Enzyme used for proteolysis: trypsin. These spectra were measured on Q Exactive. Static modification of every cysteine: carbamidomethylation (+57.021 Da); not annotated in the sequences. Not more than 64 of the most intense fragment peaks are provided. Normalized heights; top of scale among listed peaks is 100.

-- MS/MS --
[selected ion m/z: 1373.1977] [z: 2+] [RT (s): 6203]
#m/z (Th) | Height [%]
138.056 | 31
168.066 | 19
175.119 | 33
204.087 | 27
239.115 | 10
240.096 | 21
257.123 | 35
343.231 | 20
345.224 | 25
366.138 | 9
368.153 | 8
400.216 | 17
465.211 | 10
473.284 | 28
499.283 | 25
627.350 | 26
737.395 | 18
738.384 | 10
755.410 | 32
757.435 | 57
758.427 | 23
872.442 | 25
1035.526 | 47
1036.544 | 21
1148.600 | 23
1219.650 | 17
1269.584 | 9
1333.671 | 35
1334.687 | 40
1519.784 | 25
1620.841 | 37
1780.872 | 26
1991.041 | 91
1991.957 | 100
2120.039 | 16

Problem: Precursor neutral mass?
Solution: 2744.381 Da = 2 × (m/z − 1.00728).

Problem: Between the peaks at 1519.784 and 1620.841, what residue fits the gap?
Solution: The difference is 101.057, which corresponds to threonine (T), residue mass 101.048.

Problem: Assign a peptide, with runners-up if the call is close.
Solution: VTGLQQQPLCTSVNAIYDNAVQGLR
How sure: 99%

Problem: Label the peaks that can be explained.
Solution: 175.119 y1 | 345.224 y3 | 473.284 y4 | 757.435 y7 | 872.442 y8 | 1035.526 y9 | 1148.600 y10 | 1219.650 y11 | 1333.671 y12 | 1519.784 y14 | 1620.841 y15 | 1780.872 y16 | 1991.041 y18 | 499.283 b5 | 627.350 b6 | 755.410 b7 | 737.395 b7-H2O | 738.384 b7-NH3 | 257.123 internal QQ

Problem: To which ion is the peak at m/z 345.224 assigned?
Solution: It is y3 at m/z 345.224: the last 3 residues (GLR), charge 1+.

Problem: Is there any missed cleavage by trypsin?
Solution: Zero missed sites.